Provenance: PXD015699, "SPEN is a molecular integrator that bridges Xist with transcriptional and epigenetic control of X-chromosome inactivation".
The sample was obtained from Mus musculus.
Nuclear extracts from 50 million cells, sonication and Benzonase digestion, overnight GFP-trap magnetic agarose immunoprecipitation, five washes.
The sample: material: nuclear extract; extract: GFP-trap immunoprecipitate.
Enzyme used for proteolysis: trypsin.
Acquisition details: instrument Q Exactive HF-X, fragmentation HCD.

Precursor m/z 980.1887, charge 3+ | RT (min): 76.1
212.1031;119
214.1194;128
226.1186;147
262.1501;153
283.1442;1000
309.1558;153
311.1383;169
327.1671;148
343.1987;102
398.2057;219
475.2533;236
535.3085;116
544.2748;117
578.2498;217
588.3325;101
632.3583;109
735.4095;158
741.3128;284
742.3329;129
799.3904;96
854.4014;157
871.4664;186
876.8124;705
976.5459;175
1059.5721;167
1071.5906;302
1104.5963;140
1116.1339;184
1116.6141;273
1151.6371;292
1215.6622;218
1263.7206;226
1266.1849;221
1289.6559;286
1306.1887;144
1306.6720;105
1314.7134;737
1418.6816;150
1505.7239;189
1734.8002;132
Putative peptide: YFPTQALNFAFKDKYKQIFLGGVDK 0.90
Mods: none | Chemical formula: C142H208N32O36 | Calculated mass: 2937.5429 Da | Error: +0.5 ppm | Intensity explained: 62% | Bonds covered: 11 of 24 | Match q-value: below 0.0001 | Taxon: Mus musculus | Order taken from the database: Y1-F2, N8-K16, Q17-I18, V23-K25
Assigned peaks:
ion	m/z
int(GGV)	214.12
a2	283.14
int(PTQ-H2O)	309.16
b2	311.14
int(PTQ)	327.17
y3-H2O	343.20
int(PTQA)	398.21
y5	475.25
y6	588.33
y7	735.41
y23+++	876.81
y9	976.55
y18++	1059.57
y19++	1116.13
y20++	1151.64
y21++	1215.66
y22++	1266.18
b22++	1289.66
y23-NH3++	1306.19
y23++	1314.71